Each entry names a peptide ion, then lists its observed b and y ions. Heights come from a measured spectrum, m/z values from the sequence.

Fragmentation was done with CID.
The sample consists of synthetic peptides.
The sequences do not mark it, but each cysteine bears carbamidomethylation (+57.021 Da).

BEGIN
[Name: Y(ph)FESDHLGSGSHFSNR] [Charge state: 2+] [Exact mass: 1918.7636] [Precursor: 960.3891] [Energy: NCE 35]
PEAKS
m/z 289.162; h 4; ion y2,
m/z 376.194; h 14; ion y3,
m/z 391.105; h 17; ion b2,
m/z 474.718; h 1; ion y9(2+),
m/z 515.189; h 2; ion b8(2+),
m/z 520.148; h 5; ion b3,
m/z 523.262; h 19; ion y4,
m/z 531.260; h 3; ion y10(2+),
m/z 587.216; h 5; ion b10(2+),
m/z 599.789; h 26; ion y11(2+),
m/z 607.180; h 6; ion b4,
m/z 657.303; h 8; ion y12(2+),
m/z 660.321; h 21; ion y5,
m/z 699.262; h 9; ion b12(2+),
m/z 700.819; h 42; ion y13(2+),
m/z 722.207; h 16; ion b5,
m/z 747.353; h 25; ion y6,
m/z 765.340; h 15; ion y14(2+),
m/z 804.375; h 38; ion y7,
m/z 816.312; h 1; ion b14(2+),
m/z 838.874; h 5; ion y15(2+),
m/z 859.266; h 39; ion b6,
m/z 873.333; h 12; ion b15(2+),
m/z 891.407; h 29; ion y8,
m/z 948.428; h 100; ion y9,
m/z 972.350; h 29; ion b7,
m/z 1029.371; h 21; ion b8,
m/z 1061.512; h 48; ion y10,
m/z 1116.403; h 2; ion b9,
m/z 1173.425; h 5; ion b10,
m/z 1198.571; h 62; ion y11,
m/z 1260.457; h 7; ion b11,
m/z 1313.598; h 8; ion y12,
m/z 1397.516; h 10; ion b12,
m/z 1400.630; h 7; ion y13,
m/z 1529.673; h 1; ion y14,
m/z 1544.584; h 15; ion b13,
m/z 1631.616; h 2; ion b14,
m/z 1745.659; h 7; ion b15
END

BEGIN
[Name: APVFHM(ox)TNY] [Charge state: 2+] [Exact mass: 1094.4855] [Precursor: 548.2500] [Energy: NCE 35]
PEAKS
m/z 169.097; h 9; ion b2,
m/z 182.081; h 16; ion y1,
m/z 268.166; h 10; ion b3,
m/z 296.124; h 17; ion y2,
m/z 350.168; h 3; ion b6(2+),
m/z 397.172; h 6; ion y3,
m/z 400.692; h 3; ion b7(2+),
m/z 414.671; h 1; ion y6(2+),
m/z 415.234; h 9; ion b4,
m/z 457.713; h 100; ion b8(2+),
m/z 464.205; h 15; ion y7(2+),
m/z 512.732; h 76; ion y8(2+),
m/z 552.293; h 2; ion b5,
m/z 681.266; h 20; ion y5,
m/z 699.328; h 16; ion b6,
m/z 800.376; h 37; ion b7,
m/z 828.334; h 35; ion y6,
m/z 914.419; h 37; ion b8,
m/z 927.403; h 26; ion y7,
m/z 1024.456; h 2; ion y8
END

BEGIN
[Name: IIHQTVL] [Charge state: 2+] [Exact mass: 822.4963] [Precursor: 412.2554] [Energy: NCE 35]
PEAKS
m/z 132.102; h 25; ion y1,
m/z 227.175; h 2; ion b2,
m/z 231.170; h 5; ion y2,
m/z 297.174; h 2; ion b5(2+),
m/z 332.218; h 1; ion y3,
m/z 346.708; h 46; ion b6(2+),
m/z 355.713; h 2; ion y6(2+),
m/z 364.234; h 3; ion b3,
m/z 460.277; h 1; ion y4,
m/z 492.293; h 2; ion b4,
m/z 593.341; h 14; ion b5,
m/z 597.336; h 4; ion y5,
m/z 692.409; h 100; ion b6,
m/z 710.420; h 1; ion y6
END

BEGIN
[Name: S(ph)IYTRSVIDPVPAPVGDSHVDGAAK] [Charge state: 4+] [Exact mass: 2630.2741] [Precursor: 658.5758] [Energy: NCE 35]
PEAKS
m/z 346.208; h 6; ion y4,
m/z 384.860; h 3; ion y12(3+),
m/z 392.701; h 4; ion y8(2+),
m/z 440.890; h 35; ion y14(3+),
m/z 444.153; h 8; ion b3,
m/z 450.215; h 2; ion y9(2+),
m/z 461.235; h 6; ion y5,
m/z 473.912; h 1; ion y15(3+),
m/z 478.725; h 7; ion y10(2+),
m/z 500.747; h 3; ion b8(2+),
m/z 506.263; h 21; ion y16(3+),
m/z 528.259; h 6; ion y11(2+),
m/z 544.606; h 1; ion y17(3+),
m/z 545.201; h 10; ion b4,
m/z 558.260; h 35; ion b9(2+),
m/z 560.304; h 4; ion y6,
m/z 576.786; h 100; ion y12(2+),
m/z 582.300; h 1; ion y18(3+),
m/z 606.787; h 16; ion b10(2+),
m/z 612.304; h 11; ion y13(2+),
m/z 615.323; h 4; ion y19(3+),
m/z 644.334; h 5; ion y20(3+),
m/z 696.367; h 1; ion y21(3+),
m/z 697.363; h 2; ion y7,
m/z 701.302; h 2; ion b5,
m/z 704.847; h 3; ion b12(2+),
m/z 710.365; h 4; ion y15(2+),
m/z 724.356; h 2; ion b20(3+),
m/z 730.050; h 4; ion y22(3+),
m/z 740.366; h 3; ion b13(2+),
m/z 758.891; h 26; ion y16(2+),
m/z 784.395; h 10; ion y8,
m/z 788.334; h 9; ion b6,
m/z 805.384; h 2; ion b23(3+),
m/z 816.405; h 22; ion y17(2+),
m/z 822.099; h 2; ion y24(3+),
m/z 838.426; h 2; ion b15(2+),
m/z 866.937; h 2; ion b16(2+),
m/z 872.947; h 7; ion y18(2+),
m/z 887.402; h 5; ion b7,
m/z 899.422; h 3; ion y9,
m/z 956.443; h 10; ion y10,
m/z 1000.486; h 6; ion b8,
m/z 1055.512; h 1; ion y11,
m/z 1115.513; h 14; ion b9,
m/z 1152.564; h 5; ion y12,
m/z 1172.054; h 1; ion b22(2+),
m/z 1311.634; h 5; ion b11,
m/z 1320.654; h 2; ion y14
END

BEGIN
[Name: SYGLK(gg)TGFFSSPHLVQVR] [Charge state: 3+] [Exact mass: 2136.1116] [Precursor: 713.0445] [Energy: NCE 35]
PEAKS
m/z 251.103; h 11; ion b2,
m/z 274.187; h 2; ion y2,
m/z 308.124; h 22; ion b3,
m/z 376.232; h 15; ion y6(2+),
m/z 402.246; h 11; ion y3,
m/z 421.208; h 9; ion b4,
m/z 424.759; h 15; ion y7(2+),
m/z 468.275; h 7; ion y8(2+),
m/z 501.314; h 20; ion y4,
m/z 511.791; h 11; ion y9(2+),
m/z 585.325; h 20; ion y10(2+),
m/z 614.398; h 20; ion y5,
m/z 645.312; h 4; ion b11(2+),
m/z 658.859; h 13; ion y11(2+),
m/z 663.346; h 33; ion b5,
m/z 687.370; h 52; ion y12(2+),
m/z 693.838; h 13; ion b12(2+),
m/z 737.894; h 100; ion y13(2+),
m/z 751.457; h 7; ion y6,
m/z 762.367; h 4; ion b13(2+),
m/z 764.394; h 13; ion b6,
m/z 818.910; h 4; ion b14(2+),
m/z 821.415; h 2; ion b7,
m/z 848.510; h 33; ion y7,
m/z 858.963; h 61; ion y14(2+),
m/z 868.444; h 2; ion b15(2+),
m/z 915.505; h 7; ion y15(2+),
m/z 932.473; h 2; ion b16(2+),
m/z 935.542; h 15; ion y8,
m/z 944.015; h 41; ion y16(2+),
m/z 968.484; h 7; ion b8,
m/z 982.007; h 4; ion b17(2+),
m/z 1022.574; h 9; ion y9,
m/z 1115.552; h 2; ion b9,
m/z 1169.643; h 4; ion y10,
m/z 1202.584; h 2; ion b10,
m/z 1289.616; h 2; ion b11
END

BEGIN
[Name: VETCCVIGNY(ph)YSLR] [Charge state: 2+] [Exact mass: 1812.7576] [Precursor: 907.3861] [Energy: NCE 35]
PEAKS
m/z 288.203; h 1; ion y2,
m/z 375.235; h 5; ion y3,
m/z 490.197; h 1; ion b4,
m/z 533.242; h 2; ion y8(2+),
m/z 538.298; h 12; ion y4,
m/z 650.227; h 3; ion b5,
m/z 662.791; h 2; ion y10(2+),
m/z 742.807; h 10; ion y11(2+),
m/z 749.296; h 12; ion b6,
m/z 781.328; h 10; ion y5,
m/z 793.331; h 31; ion y12(2+),
m/z 857.852; h 2; ion y13(2+),
m/z 862.380; h 30; ion b7,
m/z 895.371; h 10; ion y6,
m/z 919.401; h 1; ion b8,
m/z 952.392; h 100; ion y7,
m/z 1033.444; h 3; ion b9,
m/z 1065.476; h 39; ion y8,
m/z 1164.545; h 8; ion y9,
m/z 1276.474; h 5; ion b10,
m/z 1324.576; h 6; ion y10,
m/z 1439.537; h 3; ion b11,
m/z 1639.653; h 2; ion b13
END

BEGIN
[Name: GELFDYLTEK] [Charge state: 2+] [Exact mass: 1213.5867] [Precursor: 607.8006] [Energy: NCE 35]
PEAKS
m/z 187.071; h 8; ion b2,
m/z 276.155; h 3; ion y2,
m/z 300.155; h 25; ion b3,
m/z 377.203; h 28; ion y3,
m/z 447.224; h 14; ion b4,
m/z 458.227; h 1; ion y7(2+),
m/z 490.287; h 11; ion y4,
m/z 514.769; h 77; ion y8(2+),
m/z 562.251; h 12; ion b5,
m/z 579.290; h 11; ion y9(2+),
m/z 653.350; h 21; ion y5,
m/z 725.314; h 7; ion b6,
m/z 768.377; h 65; ion y6,
m/z 838.398; h 21; ion b7,
m/z 915.446; h 100; ion y7,
m/z 939.446; h 5; ion b8,
m/z 1028.530; h 44; ion y8,
m/z 1068.488; h 5; ion b9
END

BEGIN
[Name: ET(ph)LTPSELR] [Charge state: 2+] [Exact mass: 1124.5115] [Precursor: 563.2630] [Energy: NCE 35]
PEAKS
m/z 175.119; h 2; ion y1,
m/z 288.203; h 8; ion y2,
m/z 301.169; h 2; ion y5(2+),
m/z 311.064; h 1; ion b2,
m/z 351.693; h 1; ion y6(2+),
m/z 408.235; h 3; ion y7(2+),
m/z 417.246; h 6; ion y3,
m/z 424.148; h 2; ion b3,
m/z 498.742; h 3; ion y8(2+),
m/z 504.278; h 3; ion y4,
m/z 525.196; h 9; ion b4,
m/z 601.330; h 100; ion y5,
m/z 702.378; h 12; ion y6,
m/z 815.462; h 3; ion y7
END

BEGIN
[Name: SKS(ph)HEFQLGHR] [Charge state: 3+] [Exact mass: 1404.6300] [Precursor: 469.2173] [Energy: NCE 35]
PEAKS
m/z 156.593; h 4; ion y2(2+),
m/z 175.119; h 23; ion y1,
m/z 185.103; h 4; ion y3(2+),
m/z 216.134; h 22; ion b2,
m/z 241.645; h 5; ion y4(2+),
m/z 260.599; h 2; ion b4(2+),
m/z 305.675; h 6; ion y5(2+),
m/z 312.178; h 11; ion y2,
m/z 325.121; h 8; ion b5(2+),
m/z 369.199; h 100; ion y3,
m/z 379.209; h 33; ion y6(2+),
m/z 383.133; h 6; ion b3,
m/z 398.655; h 14; ion b6(2+),
m/z 443.730; h 16; ion y7(2+),
m/z 462.684; h 19; ion b7(2+),
m/z 482.283; h 78; ion y4,
m/z 512.260; h 41; ion y8(2+),
m/z 519.226; h 20; ion b8(2+),
m/z 520.192; h 4; ion b4,
m/z 547.737; h 13; ion b9(2+),
m/z 595.759; h 26; ion y9(2+),
m/z 610.342; h 22; ion y5,
m/z 616.266; h 17; ion b10(2+),
m/z 649.234; h 5; ion b5,
m/z 659.806; h 1; ion y10(2+),
m/z 757.410; h 7; ion y6,
m/z 796.303; h 3; ion b6,
m/z 886.453; h 1; ion y7,
m/z 924.361; h 3; ion b7
END

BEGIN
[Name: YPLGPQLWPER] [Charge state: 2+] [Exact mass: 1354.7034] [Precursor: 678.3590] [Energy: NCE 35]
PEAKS
m/z 261.123; h 16; ion b2,
m/z 304.162; h 1; ion y2,
m/z 374.207; h 11; ion b3,
m/z 401.214; h 66; ion y3,
m/z 431.229; h 16; ion b4,
m/z 463.248; h 20; ion y7(2+),
m/z 491.759; h 5; ion y8(2+),
m/z 528.282; h 4; ion b5,
m/z 548.301; h 14; ion y9(2+),
m/z 587.294; h 46; ion y4,
m/z 596.827; h 92; ion y10(2+),
m/z 656.340; h 30; ion b6,
m/z 700.378; h 18; ion y5,
m/z 769.424; h 15; ion b7,
m/z 828.436; h 5; ion y6,
m/z 925.489; h 61; ion y7,
m/z 955.504; h 23; ion b8,
m/z 982.510; h 100; ion y8,
m/z 1052.556; h 1; ion b9,
m/z 1095.595; h 49; ion y9,
m/z 1181.599; h 11; ion b10,
m/z 1192.647; h 3; ion y10
END